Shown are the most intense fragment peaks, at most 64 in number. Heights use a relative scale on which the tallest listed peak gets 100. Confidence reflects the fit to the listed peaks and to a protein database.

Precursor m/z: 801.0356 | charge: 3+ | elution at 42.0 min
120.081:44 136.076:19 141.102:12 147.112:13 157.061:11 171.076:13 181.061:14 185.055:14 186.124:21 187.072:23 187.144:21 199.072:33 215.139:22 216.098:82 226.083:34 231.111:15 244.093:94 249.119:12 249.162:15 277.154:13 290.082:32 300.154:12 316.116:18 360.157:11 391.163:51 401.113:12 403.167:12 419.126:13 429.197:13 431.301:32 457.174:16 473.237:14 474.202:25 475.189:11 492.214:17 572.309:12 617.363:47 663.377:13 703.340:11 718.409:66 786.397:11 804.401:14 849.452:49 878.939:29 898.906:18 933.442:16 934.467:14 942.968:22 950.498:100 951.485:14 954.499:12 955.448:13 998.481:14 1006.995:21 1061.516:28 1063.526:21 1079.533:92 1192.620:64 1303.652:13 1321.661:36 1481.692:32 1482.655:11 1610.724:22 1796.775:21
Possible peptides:
1. NEFTLGEEC(cam)ELETMTGEK(cam)VK | 0.70
2. none of these | 0.30
Assigned peaks: 147.11 -> y1, 431.30 -> y3, 617.36 -> y5, 718.41 -> y6, 849.45 -> y7, 950.50 -> y8, 1079.53 -> y9, 1192.62 -> y10, 1321.66 -> y11, 1481.69 -> y12, 1610.72 -> y13, 1796.78 -> y15, 898.91 -> y15²⁺, 955.45 -> y16²⁺, 244.09 -> b2, 391.16 -> b3, 492.21 -> b4, 1061.52 -> y9-H2O, 1303.65 -> y11-H2O, 226.08 -> b2-H2O, 474.20 -> b4-H2O, 475.19 -> b4-NH3, 216.10 -> a2, 187.07 -> internal GE, 187.14 -> internal TL-CO, 215.14 -> internal TL, 290.08 -> internal EC(cam), 300.15 -> internal LGE, 316.12 -> internal GEE, 401.11 -> internal EEC(cam)-H2O, 403.17 -> internal C(cam)EL, 419.13 -> internal EEC(cam), 429.20 -> internal LGEE, 473.24 -> internal TGEK(cam), 120.08 -> immonium F

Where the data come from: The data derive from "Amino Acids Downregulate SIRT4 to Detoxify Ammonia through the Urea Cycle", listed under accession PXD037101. Sample organism: Mus musculus. The study asks how amino acids regulate ammonia removal and shows that SIRT4 removes lysine carbamylation from ornithine transcarbamylase (OTC K307) to inactivate it. These two runs are carbamyl-lysine-enriched peptide analyses of mouse liver, used to screen for carbamylated proteins. Sample conditions: material: liver; extract: carbamyl-lysine peptide immunoenrichment. The peptides result from digestion with trypsin. Fragmentation by HCD; spectra measured on Orbitrap Fusion Lumos.